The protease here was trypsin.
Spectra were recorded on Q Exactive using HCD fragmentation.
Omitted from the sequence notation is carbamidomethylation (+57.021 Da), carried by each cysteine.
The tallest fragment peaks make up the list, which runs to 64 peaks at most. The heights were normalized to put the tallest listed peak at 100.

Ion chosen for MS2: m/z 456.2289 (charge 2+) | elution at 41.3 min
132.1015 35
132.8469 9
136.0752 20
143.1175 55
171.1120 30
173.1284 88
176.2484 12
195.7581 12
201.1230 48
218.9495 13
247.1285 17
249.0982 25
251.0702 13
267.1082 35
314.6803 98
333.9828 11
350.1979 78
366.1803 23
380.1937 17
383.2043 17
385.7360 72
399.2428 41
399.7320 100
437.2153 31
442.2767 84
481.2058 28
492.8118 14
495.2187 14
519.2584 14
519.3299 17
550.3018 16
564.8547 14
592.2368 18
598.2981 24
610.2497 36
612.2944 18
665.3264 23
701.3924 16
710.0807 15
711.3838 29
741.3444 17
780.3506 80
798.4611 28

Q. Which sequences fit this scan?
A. AVEHLDDL (prob. 99%)

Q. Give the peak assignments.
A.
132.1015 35 y1
132.8469 9 n/a
136.0752 20 n/a
143.1175 55 a2
171.1120 30 b2
173.1284 88 n/a
176.2484 12 n/a
195.7581 12 n/a
201.1230 48 n/a
218.9495 13 n/a
247.1285 17 y2
249.0982 25 n/a
251.0702 13 n/a
267.1082 35 n/a
314.6803 98 n/a
333.9828 11 n/a
350.1979 78 n/a
366.1803 23 n/a
380.1937 17 EHL internal
383.2043 17 n/a
385.7360 72 n/a
399.2428 41 n/a
399.7320 100 n/a
437.2153 31 b4
442.2767 84 n/a
481.2058 28 HLDD internal
492.8118 14 n/a
495.2187 14 EHLD internal
519.2584 14 n/a
519.3299 17 n/a
550.3018 16 b5
564.8547 14 n/a
592.2368 18 n/a
598.2981 24 n/a
610.2497 36 n/a
612.2944 18 y5
665.3264 23 b6
701.3924 16 n/a
710.0807 15 n/a
711.3838 29 n/a
741.3444 17 y6
780.3506 80 b7
798.4611 28 n/a

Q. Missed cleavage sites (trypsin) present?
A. No.

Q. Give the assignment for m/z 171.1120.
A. m/z 171.1120 is identified as b2, representing the first 2 residues (AV), charge 1+.

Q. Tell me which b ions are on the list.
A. b2, b4, b5, b6 and b7.